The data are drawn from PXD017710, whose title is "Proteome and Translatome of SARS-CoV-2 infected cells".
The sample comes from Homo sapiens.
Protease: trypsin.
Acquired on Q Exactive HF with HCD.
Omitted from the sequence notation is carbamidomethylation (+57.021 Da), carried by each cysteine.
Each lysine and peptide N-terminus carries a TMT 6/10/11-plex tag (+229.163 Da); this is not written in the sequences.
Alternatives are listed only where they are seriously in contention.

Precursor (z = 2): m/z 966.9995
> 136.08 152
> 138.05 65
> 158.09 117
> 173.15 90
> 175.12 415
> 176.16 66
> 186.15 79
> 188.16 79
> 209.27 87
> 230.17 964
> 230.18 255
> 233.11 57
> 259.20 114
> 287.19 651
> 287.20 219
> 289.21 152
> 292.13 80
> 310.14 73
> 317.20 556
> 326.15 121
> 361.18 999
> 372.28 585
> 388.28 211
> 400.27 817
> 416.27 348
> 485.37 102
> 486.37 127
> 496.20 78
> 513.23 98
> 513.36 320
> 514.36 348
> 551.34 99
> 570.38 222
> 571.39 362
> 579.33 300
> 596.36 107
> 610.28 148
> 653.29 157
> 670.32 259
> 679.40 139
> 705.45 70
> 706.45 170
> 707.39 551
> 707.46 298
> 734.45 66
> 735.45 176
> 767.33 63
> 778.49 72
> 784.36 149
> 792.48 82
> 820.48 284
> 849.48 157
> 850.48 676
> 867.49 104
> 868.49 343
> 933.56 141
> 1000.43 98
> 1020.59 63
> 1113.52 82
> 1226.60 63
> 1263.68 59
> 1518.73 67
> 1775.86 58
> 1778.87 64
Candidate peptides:
- SVYQLLSENPPDGER, 99%
Modified residues: only the fixed ones; Formula: C81[13C]4H134N21[15N]O29; Precursor mass error: +2.7 ppm; Intensity explained: 47%; Backbone bonds with an ion: 11 of 14; Taxon: Homo sapiens; Observed mass: 1931.984 Da; Order not shown by the fragments: P10-D12, G13-E14
Peak labels:
- imm Y, 136.08
- y1-NH3, 158.09
- y1, 175.12
- cleaved tag, 230.17
- a1, 289.21
- int. PPD, 310.14
- b1, 317.20
- y3, 361.18
- a2, 388.28
- b2, 416.27
- int. PPDGE, 496.20
- a3, 551.34
- b3, 579.33
- y6-NH3, 653.29
- y6, 670.32
- a4, 679.40
- b4, 707.39
- y7-NH3, 767.33
- y7, 784.36
- a5, 792.48
- b5, 820.48
- b6, 933.56
- y9, 1000.43
- b7, 1020.59
- y10, 1113.52
- y11, 1226.60
- b9, 1263.68